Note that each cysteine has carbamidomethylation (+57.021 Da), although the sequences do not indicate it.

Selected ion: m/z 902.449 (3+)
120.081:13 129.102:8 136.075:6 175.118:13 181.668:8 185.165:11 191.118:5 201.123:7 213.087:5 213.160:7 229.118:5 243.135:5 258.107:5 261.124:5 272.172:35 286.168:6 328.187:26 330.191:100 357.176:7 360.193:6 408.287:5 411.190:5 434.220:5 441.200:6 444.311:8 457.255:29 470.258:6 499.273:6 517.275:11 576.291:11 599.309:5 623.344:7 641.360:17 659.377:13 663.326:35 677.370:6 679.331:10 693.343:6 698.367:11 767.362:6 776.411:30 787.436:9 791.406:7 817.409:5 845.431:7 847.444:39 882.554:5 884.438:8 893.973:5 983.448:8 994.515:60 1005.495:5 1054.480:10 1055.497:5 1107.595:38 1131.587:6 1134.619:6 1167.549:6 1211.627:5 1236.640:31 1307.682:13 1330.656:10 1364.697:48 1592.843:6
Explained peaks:
- immonium F, 120.081
- y1, 175.118
- b2, 201.123
- y2, 272.172
- y7, 791.406
- y9, 1005.495
- y12, 1330.656
Top hit: ISNFTDVDALGLEPDLDVVFASDPR
Conf.: 0.90
Theoretical neutral mass: 2704.3232 Da; Explained intensity: 10%; Cleavages seen: 6 of 24; Source protein: Cobyric acid synthase (cobQ, P9WP95); Location: 264-288; Order not fixed by the main ion series: I1-S2, N3-E13, P14-L16, D17-V18, V19-D23
Probable second peptide in the scan: IVDIGAELFAISAACVR (2+, m/z 902.99): b2 213.160, b3 328.187, y3 434.220, y5 576.291, y6 663.326, b7 698.367, y7 776.411, y8 847.444, y9 994.515, y10 1107.595, y11 1236.640, y12 1307.682, y13 1364.697

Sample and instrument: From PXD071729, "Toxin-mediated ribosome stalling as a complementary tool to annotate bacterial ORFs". The origin of the sample is Mycobacterium tuberculosis H37Rv. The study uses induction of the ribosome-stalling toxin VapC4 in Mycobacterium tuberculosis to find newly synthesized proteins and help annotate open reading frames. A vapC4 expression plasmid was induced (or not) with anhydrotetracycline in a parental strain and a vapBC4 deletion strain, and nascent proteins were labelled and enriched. Proteins were proteolysed with trypsin. Data were collected on Orbitrap Eclipse.